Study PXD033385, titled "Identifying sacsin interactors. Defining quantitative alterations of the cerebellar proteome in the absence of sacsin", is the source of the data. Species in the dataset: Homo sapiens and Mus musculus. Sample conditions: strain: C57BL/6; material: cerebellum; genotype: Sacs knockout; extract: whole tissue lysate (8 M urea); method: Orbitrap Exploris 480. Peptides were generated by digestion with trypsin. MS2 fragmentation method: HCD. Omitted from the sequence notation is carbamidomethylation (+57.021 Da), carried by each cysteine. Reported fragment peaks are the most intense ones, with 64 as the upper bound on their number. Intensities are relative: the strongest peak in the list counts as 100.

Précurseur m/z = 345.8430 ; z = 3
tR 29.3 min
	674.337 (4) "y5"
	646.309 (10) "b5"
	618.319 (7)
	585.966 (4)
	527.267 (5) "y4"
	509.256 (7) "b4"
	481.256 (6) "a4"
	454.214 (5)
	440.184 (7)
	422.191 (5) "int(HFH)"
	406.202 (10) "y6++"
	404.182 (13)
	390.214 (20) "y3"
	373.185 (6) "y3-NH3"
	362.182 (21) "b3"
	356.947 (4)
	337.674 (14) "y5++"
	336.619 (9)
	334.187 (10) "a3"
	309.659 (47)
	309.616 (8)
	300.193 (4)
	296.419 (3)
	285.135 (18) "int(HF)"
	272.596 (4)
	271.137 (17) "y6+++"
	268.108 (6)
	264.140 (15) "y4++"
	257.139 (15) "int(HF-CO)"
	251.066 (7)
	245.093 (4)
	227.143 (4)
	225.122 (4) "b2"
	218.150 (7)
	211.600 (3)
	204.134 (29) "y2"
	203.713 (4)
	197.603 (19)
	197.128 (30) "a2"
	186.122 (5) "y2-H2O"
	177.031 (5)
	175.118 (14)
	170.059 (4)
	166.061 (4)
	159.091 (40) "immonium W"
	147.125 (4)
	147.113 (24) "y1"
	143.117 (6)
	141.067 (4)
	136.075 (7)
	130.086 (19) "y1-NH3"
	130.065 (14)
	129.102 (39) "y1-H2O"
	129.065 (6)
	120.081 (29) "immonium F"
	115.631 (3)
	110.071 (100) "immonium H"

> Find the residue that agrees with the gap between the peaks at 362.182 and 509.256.
The gap equals 147.074 and corresponds to phenylalanine (F), which has a residue mass of 147.068.

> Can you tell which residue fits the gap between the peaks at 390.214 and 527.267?
Peak-to-peak difference 137.053; matches histidine (H), residue mass 137.059.

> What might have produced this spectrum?
[Gln->pyro-Glu]-QLHFHWGK
Confidence: near certain, 99%